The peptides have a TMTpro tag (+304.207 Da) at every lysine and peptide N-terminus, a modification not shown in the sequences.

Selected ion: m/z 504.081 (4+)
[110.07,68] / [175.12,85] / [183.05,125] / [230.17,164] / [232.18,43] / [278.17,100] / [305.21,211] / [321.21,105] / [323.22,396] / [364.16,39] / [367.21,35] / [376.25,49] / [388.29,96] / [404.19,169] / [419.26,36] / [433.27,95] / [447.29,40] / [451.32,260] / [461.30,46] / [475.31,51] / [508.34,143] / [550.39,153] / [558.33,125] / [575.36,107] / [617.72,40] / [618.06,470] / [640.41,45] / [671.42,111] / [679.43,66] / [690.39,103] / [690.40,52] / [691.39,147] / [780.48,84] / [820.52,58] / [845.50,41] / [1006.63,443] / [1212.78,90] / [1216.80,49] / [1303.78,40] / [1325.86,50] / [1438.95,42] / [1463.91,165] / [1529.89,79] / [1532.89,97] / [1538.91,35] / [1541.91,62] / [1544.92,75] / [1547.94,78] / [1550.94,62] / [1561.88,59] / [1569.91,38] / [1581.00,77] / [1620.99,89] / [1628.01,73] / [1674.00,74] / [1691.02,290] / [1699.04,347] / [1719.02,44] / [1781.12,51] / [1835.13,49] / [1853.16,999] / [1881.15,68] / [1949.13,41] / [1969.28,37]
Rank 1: NRIIKTEVK - high, 99%
PTMs: only the fixed ones
Elemental formula: C72[13C]21H164N18[15N]6O23
Share of listed intensity explained: 20%
Bond coverage: 8 of 8
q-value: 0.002
Measured neutral mass: 2012.295 Da
Ions assigned:
ion	m/z
intact tag	305.21
b1	419.26
y1	451.32
y2	550.39
b2-NH3	558.33
b2	575.36
b3-NH3	671.42
y3	679.43
y4	780.48
y5	1212.78
b5-NH3	1216.80
y6	1325.86
y7	1438.95
b7	1463.91

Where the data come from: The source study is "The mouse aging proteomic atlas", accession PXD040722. Organism(s): Mus musculus. Sample conditions: strain: C57BL/6J; genotype: wild type; mixed in run: ages 6, 15, 24 and 30 months. Proteolysis was carried out with trypsin. Instrument = Orbitrap Fusion Lumos.